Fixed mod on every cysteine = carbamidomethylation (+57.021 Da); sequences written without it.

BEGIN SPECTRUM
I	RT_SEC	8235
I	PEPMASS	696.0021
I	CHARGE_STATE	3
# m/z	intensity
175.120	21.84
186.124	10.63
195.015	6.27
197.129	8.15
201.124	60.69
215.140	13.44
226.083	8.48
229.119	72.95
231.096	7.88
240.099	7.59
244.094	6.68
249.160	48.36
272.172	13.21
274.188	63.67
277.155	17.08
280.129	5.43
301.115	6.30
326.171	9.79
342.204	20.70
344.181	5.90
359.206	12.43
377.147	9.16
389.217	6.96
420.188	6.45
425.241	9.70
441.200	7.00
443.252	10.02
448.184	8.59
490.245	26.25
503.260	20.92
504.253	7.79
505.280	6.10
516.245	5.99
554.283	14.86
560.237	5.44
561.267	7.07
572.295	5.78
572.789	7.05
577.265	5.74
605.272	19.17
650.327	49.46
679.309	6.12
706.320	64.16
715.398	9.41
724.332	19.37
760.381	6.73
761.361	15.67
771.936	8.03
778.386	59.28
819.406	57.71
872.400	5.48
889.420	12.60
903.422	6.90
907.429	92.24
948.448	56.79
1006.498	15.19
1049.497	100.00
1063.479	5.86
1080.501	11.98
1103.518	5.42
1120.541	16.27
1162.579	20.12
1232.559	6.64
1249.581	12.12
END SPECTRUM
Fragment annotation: 175.120 y1; 201.124 internal VE-CO; 226.083 internal EN-H2O; 229.119 internal VE; 244.094 internal EN; 249.160 a2; 274.188 y2; 277.155 b2; 301.115 internal ADN; 377.147 internal DNF; 389.217 y3; 448.184 internal ADNF; 503.260 y4; 560.237 b5-NH3; 577.265 b5; 650.327 y5; 706.320 b6-H2O; 724.332 b6; 760.381 y6-H2O; 761.361 y6-NH3; 778.386 y6; 819.406 b7-H2O; 889.420 y7-H2O; 907.429 y7; 948.448 b8-H2O; 1006.498 y8; 1063.479 b9-NH3; 1080.501 b9; 1103.518 y9-NH3; 1120.541 y9; 1232.559 y10-NH3; 1249.581 y10
Hits:
#1 YIADNFLENVEQFNDVR - almost certain
Theoretical neutral mass: 2084.9803 Da; Precursor mass error: +2.0 ppm; Matched intensity: 68%; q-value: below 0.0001; Observed mass: 2084.984 Da

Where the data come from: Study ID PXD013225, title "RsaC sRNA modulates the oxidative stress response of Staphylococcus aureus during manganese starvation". The sample derives from Staphylococcus aureus. Sample conditions: material: cytoplasmic proteins; method: label-free nanoLC-MS/MS. Cleavage enzyme: trypsin.